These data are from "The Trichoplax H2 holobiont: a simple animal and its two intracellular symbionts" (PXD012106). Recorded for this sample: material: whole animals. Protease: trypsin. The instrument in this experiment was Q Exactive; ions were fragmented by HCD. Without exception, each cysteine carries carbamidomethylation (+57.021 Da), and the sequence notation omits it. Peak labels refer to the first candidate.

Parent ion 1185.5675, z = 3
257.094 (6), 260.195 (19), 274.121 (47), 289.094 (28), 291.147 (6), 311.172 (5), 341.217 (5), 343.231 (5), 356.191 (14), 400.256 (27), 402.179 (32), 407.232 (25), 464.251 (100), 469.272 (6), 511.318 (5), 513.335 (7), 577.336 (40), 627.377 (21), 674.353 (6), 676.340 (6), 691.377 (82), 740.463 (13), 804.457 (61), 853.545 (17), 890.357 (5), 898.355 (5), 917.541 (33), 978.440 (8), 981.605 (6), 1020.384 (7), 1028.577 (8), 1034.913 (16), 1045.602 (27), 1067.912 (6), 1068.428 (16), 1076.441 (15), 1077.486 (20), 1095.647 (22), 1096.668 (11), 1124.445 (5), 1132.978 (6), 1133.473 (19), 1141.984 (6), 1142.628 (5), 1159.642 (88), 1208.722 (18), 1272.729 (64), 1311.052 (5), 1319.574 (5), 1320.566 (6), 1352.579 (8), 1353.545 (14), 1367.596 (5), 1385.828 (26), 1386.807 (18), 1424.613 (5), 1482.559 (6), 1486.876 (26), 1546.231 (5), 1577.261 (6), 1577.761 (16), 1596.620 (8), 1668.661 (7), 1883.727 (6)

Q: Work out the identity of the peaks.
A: y2 (260.195), y3 (407.232), y4 (464.251), y5 (577.336), y6 (691.377), y7 (804.457), y8 (917.541), y9 (1045.602), y10 (1159.642), y11 (1272.729), y12 (1385.828), y13 (1486.876), y28++ (1577.261), b2 (274.121), b3 (402.179), b8 (978.440), b11 (1352.579), b16 (1883.727), b18++ (1034.913), b20++ (1141.984), b23++ (1319.574), b27++ (1546.231), y3-CH4SO (343.231), y4-CH4SO (400.256), y5-CH4SO (513.335), y6-CH4SO (627.377), y6-NH3 (674.353), y7-CH4SO (740.463), y8-CH4SO (853.545), y9-CH4SO (981.605), y9-NH3 (1028.577), y10-CH4SO (1095.647), y10-NH3 (1142.628), y11-CH4SO (1208.722), b19-H2O++ (1076.441), b20-H2O++ (1132.978), b20-NH3++ (1133.473), b23-NH3++ (1311.052), b24-NH3++ (1367.596), CQ internal (289.094), LIN internal (341.217), INQ internal (356.191), LINQ internal (469.272), PDNIHV internal (676.340), y28++ isotope (1577.761)

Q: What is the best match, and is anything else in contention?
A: LCQPDNIHVCDGSEEENATLINQLLNIGM(+15.99)IK - very strong

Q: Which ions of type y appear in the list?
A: y2, y3, y4, y5, y6, y7, y8, y9, y10, y11, y12, y13 and y28.